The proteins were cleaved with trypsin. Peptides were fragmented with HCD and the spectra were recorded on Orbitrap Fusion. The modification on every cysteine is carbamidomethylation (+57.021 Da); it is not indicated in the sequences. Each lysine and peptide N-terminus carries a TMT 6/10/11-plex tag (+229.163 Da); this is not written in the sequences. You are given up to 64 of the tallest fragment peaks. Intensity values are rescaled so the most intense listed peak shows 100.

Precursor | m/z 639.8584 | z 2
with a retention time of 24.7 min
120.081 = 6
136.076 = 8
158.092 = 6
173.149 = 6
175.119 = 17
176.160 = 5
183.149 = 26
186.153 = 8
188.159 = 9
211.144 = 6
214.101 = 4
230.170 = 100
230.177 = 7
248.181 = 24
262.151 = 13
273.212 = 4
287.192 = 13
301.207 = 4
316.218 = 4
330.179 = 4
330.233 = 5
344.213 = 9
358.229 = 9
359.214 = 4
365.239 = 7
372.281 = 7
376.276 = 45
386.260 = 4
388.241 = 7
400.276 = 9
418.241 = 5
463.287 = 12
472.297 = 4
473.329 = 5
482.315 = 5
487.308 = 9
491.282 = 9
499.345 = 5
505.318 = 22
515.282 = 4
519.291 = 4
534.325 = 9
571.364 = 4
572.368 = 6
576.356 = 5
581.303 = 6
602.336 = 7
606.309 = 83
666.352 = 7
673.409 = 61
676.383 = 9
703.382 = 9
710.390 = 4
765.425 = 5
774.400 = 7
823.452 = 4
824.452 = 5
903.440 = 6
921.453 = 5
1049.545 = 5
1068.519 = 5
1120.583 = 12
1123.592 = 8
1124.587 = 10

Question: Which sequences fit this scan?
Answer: {"GGFDPAEK": 0.99}

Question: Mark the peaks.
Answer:
mz,ion
120.08,imm(F)
230.17,intact tag
287.19,b1
316.22,a2
344.21,b2
376.28,y1
463.29,a3
487.31,y2-H2O
491.28,b3
505.32,y2
576.36,y3
606.31,b4
673.41,y4
774.40,b6
903.44,b7

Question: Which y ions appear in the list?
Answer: y1, y2, y3 and y4.

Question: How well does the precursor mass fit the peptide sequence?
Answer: The deviation from the calculated m/z of 639.8583 is +0.1 ppm.

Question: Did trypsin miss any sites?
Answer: It has none.